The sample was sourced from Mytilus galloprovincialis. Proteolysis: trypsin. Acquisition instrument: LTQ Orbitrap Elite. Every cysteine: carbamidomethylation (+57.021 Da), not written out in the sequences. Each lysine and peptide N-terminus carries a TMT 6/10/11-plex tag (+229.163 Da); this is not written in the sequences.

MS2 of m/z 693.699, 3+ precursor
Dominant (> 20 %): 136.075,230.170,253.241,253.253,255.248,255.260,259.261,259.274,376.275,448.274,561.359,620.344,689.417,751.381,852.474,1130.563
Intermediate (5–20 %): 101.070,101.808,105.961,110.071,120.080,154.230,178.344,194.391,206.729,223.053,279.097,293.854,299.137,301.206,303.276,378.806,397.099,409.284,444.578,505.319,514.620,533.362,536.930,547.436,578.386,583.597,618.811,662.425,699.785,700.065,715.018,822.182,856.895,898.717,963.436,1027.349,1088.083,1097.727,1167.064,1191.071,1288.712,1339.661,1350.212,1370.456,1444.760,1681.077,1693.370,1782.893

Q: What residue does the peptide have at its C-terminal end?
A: That is lysine (K).

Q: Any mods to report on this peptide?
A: Negative.

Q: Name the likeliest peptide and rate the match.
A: AFIQYYDVVMDEK (confident, 99%)

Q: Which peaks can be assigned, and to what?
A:
Imm-Q	101.070
Imm-F	120.080
Imm-Y	136.075
tag ion	230.170
YD internal	279.097
b1	301.206
y1	376.275
b2	448.274
y2	505.319
a3	533.362
b3	561.359
y3	620.344
b4	689.417
y4	751.381
b5	852.474
b7	1130.563

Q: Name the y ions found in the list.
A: y1, y2, y3 and y4.

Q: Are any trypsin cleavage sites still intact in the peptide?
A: No, none.